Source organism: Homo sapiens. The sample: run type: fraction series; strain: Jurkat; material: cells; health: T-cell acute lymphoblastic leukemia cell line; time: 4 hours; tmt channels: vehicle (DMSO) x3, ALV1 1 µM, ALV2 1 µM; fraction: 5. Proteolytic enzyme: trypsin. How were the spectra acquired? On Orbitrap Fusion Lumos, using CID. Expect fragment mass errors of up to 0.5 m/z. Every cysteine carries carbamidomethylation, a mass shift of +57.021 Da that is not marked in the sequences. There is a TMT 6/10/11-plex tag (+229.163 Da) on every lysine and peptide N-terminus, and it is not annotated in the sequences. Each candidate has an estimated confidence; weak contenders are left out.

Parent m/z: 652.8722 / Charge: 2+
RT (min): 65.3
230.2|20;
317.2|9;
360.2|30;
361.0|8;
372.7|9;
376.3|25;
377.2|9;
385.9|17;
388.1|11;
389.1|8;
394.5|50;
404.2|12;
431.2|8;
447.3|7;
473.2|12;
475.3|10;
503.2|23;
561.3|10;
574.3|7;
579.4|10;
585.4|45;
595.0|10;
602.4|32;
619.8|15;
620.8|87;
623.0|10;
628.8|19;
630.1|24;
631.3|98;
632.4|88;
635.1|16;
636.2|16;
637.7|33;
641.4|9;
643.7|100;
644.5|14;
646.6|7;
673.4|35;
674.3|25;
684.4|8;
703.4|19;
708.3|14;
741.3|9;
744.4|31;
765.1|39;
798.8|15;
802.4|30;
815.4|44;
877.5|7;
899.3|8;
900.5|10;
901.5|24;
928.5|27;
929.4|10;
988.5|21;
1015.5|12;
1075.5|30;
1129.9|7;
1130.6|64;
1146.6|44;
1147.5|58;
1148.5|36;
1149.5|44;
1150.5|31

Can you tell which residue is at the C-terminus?
That is arginine (R).

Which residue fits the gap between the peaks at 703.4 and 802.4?
The residue matching the gap of 99.0 is valine (V), residue mass 99.1.

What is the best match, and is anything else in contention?
SSVVAAALSDR, high

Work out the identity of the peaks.
317.2 (b1) | 360.2 (y3-NH3) | 361.0 (y3-NH3 iso1) | 376.3 (a2) | 377.2 (y3) | 404.2 (b2) | 473.2 (y4-NH3) | 475.3 (a3) | 503.2 (b3) | 561.3 (y5) | 574.3 (a4) | 602.4 (b4) | 643.7 (parent-H2O 2+) | 673.4 (b5) | 703.4 (y7) | 744.4 (b6) | 802.4 (y8) | 815.4 (b7) | 901.5 (y9) | 928.5 (b8) | 929.4 (b8 iso1) | 988.5 (y10) | 1015.5 (b9) | 1130.6 (b10)

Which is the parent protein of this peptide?
Fanconi anemia group B protein (FANCB, Q8NB91), residues 795 to 805.